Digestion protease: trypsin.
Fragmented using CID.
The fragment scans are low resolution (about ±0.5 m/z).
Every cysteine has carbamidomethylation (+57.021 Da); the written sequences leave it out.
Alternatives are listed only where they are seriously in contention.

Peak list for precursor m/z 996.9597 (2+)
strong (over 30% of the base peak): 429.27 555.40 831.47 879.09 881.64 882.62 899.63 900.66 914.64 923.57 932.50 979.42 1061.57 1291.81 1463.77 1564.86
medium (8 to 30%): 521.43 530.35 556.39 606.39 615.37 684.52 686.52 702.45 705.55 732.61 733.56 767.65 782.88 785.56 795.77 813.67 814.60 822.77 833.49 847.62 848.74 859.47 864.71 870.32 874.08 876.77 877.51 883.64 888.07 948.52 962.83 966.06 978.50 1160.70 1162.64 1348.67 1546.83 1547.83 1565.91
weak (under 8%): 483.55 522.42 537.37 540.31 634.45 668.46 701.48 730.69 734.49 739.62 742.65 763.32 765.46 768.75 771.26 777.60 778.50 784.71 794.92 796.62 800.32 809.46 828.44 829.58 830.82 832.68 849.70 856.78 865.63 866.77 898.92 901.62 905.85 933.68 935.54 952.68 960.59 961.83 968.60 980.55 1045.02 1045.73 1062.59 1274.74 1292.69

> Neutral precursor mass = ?
Multiplying (m/z − 1.00728) by 2 gives a neutral mass of 1991.905 Da.

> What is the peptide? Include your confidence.
NTENRAFDLTEGDTPIAE [confident]

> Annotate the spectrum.
1564.86 -> b14 | 1061.57 -> b9 | 1291.81 -> b11 | 923.57 -> b17²⁺ | 932.50 -> y9 | 429.27 -> y4 | 831.47 -> y8 | 1463.77 -> b13 | 833.49 -> b7 | 888.07 -> b16²⁺ | 1162.64 -> b10 | 948.52 -> b8 | 530.35 -> y5 | 1160.70 -> y11 | 732.61 -> b13²⁺ | 686.52 -> b6 | 702.45 -> y7 | 1565.91 -> b14+i | 1546.83 -> b14-H2O | 615.37 -> b5 | 1547.83 -> b14-H2O+i | 1348.67 -> b12 | 668.46 -> b6-H2O | 1045.73 -> y10 | 1274.74 -> b11-NH3 | 933.68 -> y9+i | 1062.59 -> b9+i | 1292.69 -> b11+i

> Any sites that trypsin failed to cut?
It contains 1, located after R5.